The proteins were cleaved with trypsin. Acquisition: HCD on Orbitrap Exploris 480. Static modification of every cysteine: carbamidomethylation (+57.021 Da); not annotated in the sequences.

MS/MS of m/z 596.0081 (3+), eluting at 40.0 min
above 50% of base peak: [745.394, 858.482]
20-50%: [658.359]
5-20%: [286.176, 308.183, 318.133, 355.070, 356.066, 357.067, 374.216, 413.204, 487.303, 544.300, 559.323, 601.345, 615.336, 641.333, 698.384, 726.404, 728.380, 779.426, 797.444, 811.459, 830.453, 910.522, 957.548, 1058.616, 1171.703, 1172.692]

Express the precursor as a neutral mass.
Evaluating 3 × (m/z − 1.00728) gives 1785.002 Da.

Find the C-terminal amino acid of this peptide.
The residue is arginine (R).

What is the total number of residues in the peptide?
Number of residues: 17.

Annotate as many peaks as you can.
374.216 y3 | 487.303 y4 | 601.345 y5 | 658.359 y6 | 745.394 y7 | 858.482 y8 | 957.548 y9 | 1058.616 y10 | 286.176 b3 | 615.336 b6 | 641.333 y6-NH3 | 728.380 y7-NH3 | 811.459 b8-H2O | 910.522 b9-H2O | 318.133 internal-TDT

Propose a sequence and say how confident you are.
  AITDTLLTVLSGNLQAR - 0.99